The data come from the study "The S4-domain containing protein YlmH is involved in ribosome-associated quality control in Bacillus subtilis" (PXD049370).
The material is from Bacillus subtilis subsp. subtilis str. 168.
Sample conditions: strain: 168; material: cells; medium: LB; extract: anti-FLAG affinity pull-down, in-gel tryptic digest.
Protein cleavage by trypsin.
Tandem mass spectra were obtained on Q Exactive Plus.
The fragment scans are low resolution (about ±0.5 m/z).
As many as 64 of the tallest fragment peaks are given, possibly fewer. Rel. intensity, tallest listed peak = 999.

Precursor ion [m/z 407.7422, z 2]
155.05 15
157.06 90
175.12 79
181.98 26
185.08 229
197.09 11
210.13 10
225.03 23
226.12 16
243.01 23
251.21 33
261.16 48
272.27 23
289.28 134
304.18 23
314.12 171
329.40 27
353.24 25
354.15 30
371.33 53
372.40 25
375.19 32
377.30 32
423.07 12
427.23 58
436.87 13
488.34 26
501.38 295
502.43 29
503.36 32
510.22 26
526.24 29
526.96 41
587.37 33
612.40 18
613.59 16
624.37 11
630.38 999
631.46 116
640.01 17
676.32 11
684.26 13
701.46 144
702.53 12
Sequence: IAEIVNR 0.99
Molecular formula: C35H63N11O11 | Monoisotopic mass: 813.4709 Da | Explained intensity: 80% | Cleavages seen: 6 of 6 | Source protein: DNA methyltransferase A (dnmA, O31504) | Protein's organism: Bacillus subtilis | Measured neutral mass: 813.470 Da
Peak annotations: a2+ or y1-H2O+ (157.06), y1+ (175.12), b2+ (185.08), y4++ (251.21), y2-NH3+ (272.27), y2+ (289.28), b3+ (314.12), y3-NH3+ (371.33), b4+ (427.23), y4+ (501.38), y4+ 13C (502.43), b5+ (526.24), y5+ (630.38), y5+ 13C (631.46), y6+ (701.46), y6+ 13C (702.53)